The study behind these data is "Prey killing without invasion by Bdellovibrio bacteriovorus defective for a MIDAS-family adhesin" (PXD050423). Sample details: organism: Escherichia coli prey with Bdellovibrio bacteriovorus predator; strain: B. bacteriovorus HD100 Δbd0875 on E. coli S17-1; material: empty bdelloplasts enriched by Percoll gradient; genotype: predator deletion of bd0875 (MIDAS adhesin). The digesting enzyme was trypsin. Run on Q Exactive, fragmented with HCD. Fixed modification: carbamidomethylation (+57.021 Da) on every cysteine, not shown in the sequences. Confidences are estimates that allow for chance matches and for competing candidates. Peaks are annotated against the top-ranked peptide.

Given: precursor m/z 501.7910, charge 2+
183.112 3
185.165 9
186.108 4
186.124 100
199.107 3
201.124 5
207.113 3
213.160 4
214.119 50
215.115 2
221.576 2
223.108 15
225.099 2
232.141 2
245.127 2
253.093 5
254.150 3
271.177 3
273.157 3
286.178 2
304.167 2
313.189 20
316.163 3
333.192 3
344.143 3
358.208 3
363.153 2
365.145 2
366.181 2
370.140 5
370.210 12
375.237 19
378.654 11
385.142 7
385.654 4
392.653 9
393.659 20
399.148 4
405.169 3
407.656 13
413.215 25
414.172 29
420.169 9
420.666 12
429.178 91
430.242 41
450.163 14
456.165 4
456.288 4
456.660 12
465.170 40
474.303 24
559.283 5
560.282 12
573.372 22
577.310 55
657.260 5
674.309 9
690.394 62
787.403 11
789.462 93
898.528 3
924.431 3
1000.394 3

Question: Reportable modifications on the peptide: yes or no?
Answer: Nope.

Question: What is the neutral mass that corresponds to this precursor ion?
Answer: 1001.567 Da; that is (m/z − 1.00728) times 2.

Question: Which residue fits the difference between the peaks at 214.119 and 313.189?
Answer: The difference is 99.070, which corresponds to valine (V), residue mass 99.068.

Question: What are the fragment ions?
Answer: y2 +GR 232.141; y3 +T 333.192; y4 +P 430.242; y5 +F 577.310; y6 +I 690.394; y7 +V 789.462; b2 +NV 214.119; b3 +V 313.189; y2-NH3 215.115; y3-NH3 316.163; y4-NH3 413.215; y4-NH3++ 207.113; y5-NH3 560.282; a2 186.124; internal-VI-CO 185.165; internal-PT 199.107; internal-VI 213.160; internal-FP 245.127

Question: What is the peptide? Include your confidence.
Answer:
- NVVIFPTGR | 99%

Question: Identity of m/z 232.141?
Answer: m/z 232.141: y2, the last 2 residues (GR), charge 1+.

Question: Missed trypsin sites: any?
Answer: No missed sites.

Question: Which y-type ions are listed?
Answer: y2, y3, y4, y5, y6 and y7.

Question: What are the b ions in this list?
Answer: b2 and b3.